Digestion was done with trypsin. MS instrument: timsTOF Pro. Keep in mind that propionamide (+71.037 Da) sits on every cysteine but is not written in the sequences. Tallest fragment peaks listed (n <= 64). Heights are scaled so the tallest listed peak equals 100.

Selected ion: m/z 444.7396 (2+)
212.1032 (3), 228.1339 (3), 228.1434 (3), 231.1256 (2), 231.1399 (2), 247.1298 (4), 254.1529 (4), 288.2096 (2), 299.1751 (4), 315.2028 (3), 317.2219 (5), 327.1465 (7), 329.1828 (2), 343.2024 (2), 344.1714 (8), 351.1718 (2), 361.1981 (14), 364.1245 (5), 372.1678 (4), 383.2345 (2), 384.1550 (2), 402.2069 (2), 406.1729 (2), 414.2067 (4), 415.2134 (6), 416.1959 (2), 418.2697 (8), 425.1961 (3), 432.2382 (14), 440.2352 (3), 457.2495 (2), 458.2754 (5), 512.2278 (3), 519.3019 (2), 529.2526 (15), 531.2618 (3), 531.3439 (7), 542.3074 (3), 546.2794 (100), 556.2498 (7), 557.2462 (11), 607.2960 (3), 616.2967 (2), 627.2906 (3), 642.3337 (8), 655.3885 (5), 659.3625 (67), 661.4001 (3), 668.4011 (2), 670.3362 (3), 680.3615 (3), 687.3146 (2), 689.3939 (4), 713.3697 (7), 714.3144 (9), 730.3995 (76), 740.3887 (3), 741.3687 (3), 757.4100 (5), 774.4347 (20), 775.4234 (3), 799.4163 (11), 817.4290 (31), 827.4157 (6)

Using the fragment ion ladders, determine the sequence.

Neutral precursor mass: 887.465 Da, from m/z 444.7396 at charge 2+.

y-ion series, C-terminus onward, starting at 19.018 (water plus a proton):
y2 361.1981: +342.1803 = maybe R + W; order not shown
y3 432.2382: +71.0401 = A
y4 546.2794: +114.0412 = N
y5 659.3625: +113.0831 = L/I
y6 730.3995: +71.0370 = A
y7 817.4290: +87.0295 = S
From the last y ion to the whole peptide (MH+): 71.04 = A

Reading from the N-terminal end, the b series starts at a proton (1.007):
b ion 343.2024: +342.1951 = maybe R + W; order not shown
b ion 457.2495: +114.0471 = N
Last b -> MH+ - H2O (whole peptide): 413.21 = an unresolved gap

Sequence with mass gaps: ASALNA<gap 342.1803>. L stands for leucine or isoleucine, which have the same mass.

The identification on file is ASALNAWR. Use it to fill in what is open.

The gap of 342.1803 is WR, calculated 342.180.
Total: 887.461 Da calculated, 887.465 Da from the precursor.

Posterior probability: 0.99
Annotation: y2 at 361.20, y3 at 432.24, y4 at 546.28, y5 at 659.36, y6 at 730.40, y7 at 817.43, b4 at 343.20, b5 at 457.25, y2-NH3 at 344.17, y3-NH3 at 415.21, y4-NH3 at 529.25, y5-NH3 at 642.33, y6-NH3 at 713.37, y7-H2O at 799.42, b3-H2O at 212.10, a4 at 315.20, int(LN) at 228.13, int(NAW) at 372.17